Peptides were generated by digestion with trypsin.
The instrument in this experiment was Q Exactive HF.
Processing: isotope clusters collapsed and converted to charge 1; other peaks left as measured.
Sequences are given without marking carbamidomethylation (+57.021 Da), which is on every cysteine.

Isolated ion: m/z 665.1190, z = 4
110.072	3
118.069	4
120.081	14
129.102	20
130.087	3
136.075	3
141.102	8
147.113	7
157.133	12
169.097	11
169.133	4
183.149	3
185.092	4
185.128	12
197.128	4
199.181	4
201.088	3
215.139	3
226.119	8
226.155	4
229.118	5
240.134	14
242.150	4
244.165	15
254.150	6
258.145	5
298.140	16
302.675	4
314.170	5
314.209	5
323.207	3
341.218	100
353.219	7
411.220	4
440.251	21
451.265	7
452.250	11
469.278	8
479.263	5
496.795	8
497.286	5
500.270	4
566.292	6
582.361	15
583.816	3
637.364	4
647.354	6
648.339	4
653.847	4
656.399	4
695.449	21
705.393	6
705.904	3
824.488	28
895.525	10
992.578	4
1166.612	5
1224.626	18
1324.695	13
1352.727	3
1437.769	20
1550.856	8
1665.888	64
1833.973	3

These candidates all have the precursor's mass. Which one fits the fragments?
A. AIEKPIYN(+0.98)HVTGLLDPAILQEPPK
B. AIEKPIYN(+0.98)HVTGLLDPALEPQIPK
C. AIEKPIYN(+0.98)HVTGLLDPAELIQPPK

AIEKPIYN(+0.98)HVTGLLDPAELIQPPK, listed as C.

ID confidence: highly likely, 85%
Interpreted peaks: 110.07 imm(H) | 129.10 y1-H2O+ | 130.09 y1-NH3+ | 136.08 imm(Y) | 141.10 PA-CO internal | 147.11 y1+ | 157.13 a2+ | 169.10 PA internal | 185.13 b2+ | 201.09 AE internal | 226.12 QP internal | 226.16 y2-H2O+ | 229.12 LD internal | 240.13 EK-H2O internal | 242.15 IQ internal | 244.17 y2+ | 258.15 EK internal | 298.14 PAE internal | 314.17 b3+ | 323.21 y3-H2O+ | 341.22 y3+ | 451.27 y4-H2O+ | 452.25 y4-NH3+ | 469.28 y4+ | 496.80 y9++ | 582.36 y5+ | 583.82 b10++ | 653.85 b12-H2O++ | 695.45 y6+ | 824.49 y7+ | 895.53 y8+ | 992.58 y9+ | 1166.61 b10+ | 1324.70 b12+ | 1437.77 b13+ | 1550.86 b14+ | 1665.89 b15+ | 1833.97 b17+